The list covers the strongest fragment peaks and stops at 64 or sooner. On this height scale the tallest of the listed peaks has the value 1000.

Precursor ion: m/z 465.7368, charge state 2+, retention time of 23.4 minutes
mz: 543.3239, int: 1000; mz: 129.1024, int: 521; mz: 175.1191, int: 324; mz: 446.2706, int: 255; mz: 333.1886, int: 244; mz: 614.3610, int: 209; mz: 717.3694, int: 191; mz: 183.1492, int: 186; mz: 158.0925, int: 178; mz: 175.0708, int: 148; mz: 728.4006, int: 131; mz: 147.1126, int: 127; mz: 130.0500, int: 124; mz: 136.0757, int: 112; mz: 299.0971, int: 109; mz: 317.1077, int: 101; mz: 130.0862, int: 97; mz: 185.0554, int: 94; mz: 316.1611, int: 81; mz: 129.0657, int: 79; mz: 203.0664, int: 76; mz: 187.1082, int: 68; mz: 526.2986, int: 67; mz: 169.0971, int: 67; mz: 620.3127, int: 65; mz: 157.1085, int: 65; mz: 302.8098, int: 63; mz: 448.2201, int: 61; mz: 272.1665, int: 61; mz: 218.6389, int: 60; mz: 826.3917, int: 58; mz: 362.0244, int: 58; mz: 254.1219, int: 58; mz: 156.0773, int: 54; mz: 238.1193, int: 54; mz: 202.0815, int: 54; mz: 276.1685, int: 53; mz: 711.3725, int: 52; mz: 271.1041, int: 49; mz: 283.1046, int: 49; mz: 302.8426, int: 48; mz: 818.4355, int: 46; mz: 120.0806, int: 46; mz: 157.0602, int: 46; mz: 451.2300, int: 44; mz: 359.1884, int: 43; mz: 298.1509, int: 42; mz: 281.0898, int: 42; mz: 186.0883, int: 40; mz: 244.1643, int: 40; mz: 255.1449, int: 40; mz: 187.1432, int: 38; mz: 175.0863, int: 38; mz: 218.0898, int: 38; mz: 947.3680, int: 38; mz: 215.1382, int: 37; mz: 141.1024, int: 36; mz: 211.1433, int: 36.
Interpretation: DSNAPIGTR [99%]
Modified residues: none
Formula: C37H63N13O15
Monoisotopic mass: 929.4567 Da
Precursor error: +2.6 ppm
Backbone bonds with an ion: 7 of 8
Protein match: Glucose-repressible gene protein (ALT_7230, A0AAN5YLY5)
Residues: 33-41
Assigned peaks: 141.10 AP-CO internal | 157.11 y1-H2O | 158.09 y1-NH3 | 169.10 AP internal | 175.07 a2 | 175.12 y1 | 183.15 PI-CO internal | 185.06 b2-H2O | 186.09 NA internal | 202.08 SN internal | 203.07 b2 | 211.14 PI internal | 272.17 y5²⁺ | 276.17 y2 | 299.10 b3-H2O | 316.16 y3-NH3 | 317.11 b3 | 333.19 y3 | 446.27 y4 | 526.30 y5-NH3 | 543.32 y5 | 614.36 y6 | 711.37 y7-NH3 | 728.40 y7

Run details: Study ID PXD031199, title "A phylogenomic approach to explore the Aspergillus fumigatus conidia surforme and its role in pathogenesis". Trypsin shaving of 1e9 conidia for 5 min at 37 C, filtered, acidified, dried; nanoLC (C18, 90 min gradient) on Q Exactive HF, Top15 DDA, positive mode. The sample was digested using trypsin. Tandem mass spectra were obtained on Q Exactive HF.